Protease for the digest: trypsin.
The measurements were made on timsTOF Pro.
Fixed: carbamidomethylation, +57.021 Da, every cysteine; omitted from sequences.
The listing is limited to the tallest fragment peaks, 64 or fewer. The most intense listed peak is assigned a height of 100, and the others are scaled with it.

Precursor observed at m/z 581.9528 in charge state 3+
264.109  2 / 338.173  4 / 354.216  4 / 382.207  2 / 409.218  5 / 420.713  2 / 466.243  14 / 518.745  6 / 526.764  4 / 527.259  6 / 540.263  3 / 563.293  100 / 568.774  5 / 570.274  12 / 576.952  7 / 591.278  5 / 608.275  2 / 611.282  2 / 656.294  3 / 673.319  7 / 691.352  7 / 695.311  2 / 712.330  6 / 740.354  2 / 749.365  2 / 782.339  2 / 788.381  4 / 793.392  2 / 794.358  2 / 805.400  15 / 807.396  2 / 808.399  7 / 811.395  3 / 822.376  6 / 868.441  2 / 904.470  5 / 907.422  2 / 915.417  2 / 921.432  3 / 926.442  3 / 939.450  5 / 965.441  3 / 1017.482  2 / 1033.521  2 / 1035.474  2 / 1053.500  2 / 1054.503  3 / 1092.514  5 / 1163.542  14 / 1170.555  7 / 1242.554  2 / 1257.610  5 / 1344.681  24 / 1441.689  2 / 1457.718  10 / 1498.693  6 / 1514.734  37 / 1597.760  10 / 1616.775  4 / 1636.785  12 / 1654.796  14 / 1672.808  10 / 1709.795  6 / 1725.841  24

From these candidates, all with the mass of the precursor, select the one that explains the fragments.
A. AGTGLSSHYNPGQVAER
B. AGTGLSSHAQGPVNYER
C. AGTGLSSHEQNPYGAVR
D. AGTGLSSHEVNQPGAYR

Final answer: D, AGTGLSSHEVNQPGAYR.

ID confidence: confident, 99%
Fragment ions:
382.207 b5-H2O
409.218 y3
466.243 y4
518.745 b11-NH3²⁺
527.259 b11²⁺
563.293 y5
591.278 b12²⁺
691.352 y6
695.311 b15-NH3²⁺
749.365 y14-NH3²⁺
788.381 y7-NH3
805.400 y7
808.399 y15²⁺
822.376 b9-H2O
904.470 y8
921.432 b10-H2O
939.450 b10
1033.521 y9
1035.474 b11-H2O
1053.500 b11
1054.503 b11 isotope
1163.542 b12-H2O
1170.555 y10
1257.610 y11
1457.718 y13
1514.734 y14
1597.760 y15-H2O
1654.796 y16-H2O
1672.808 y16